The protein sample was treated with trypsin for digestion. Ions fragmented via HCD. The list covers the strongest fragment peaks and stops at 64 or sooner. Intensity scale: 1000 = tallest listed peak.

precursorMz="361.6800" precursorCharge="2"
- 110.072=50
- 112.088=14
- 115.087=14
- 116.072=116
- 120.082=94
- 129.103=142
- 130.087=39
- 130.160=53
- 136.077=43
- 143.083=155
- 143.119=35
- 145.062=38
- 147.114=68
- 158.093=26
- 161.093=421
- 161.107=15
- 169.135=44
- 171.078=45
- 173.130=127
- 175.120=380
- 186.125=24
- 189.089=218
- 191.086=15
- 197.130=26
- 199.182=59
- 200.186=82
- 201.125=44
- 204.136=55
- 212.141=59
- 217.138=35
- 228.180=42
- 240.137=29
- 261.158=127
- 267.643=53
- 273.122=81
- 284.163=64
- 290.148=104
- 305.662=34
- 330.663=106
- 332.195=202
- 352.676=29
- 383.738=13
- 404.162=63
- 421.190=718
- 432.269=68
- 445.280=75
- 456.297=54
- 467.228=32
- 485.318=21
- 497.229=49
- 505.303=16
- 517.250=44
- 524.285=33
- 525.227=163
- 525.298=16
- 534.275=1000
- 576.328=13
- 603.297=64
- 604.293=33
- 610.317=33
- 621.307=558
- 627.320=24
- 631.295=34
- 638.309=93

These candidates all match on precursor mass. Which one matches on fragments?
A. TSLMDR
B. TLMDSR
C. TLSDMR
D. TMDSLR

A, peptide TSLMDR. Matched b and y ion counts: 7 for A, 2 for B, 3 for C and 2 for D.

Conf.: high
Interpreted peaks:
- 175.120: y1+
- 290.148: y2+
- 421.190: y3+
- 534.275: y4+
- 267.643: y4++
- 621.307: y5+
- 189.089: b2+
- 158.093: y1-NH3+
- 273.122: y2-NH3+
- 404.162: y3-NH3+
- 517.250: y4-NH3+
- 603.297: y5-H2O+
- 171.078: b2-H2O+
- 284.163: b3-H2O+
- 161.093: a2+
- 352.676: parent-H2O++
- 173.130: internal SL-CO
- 201.125: internal SL
- 112.088: Imm-R-NH3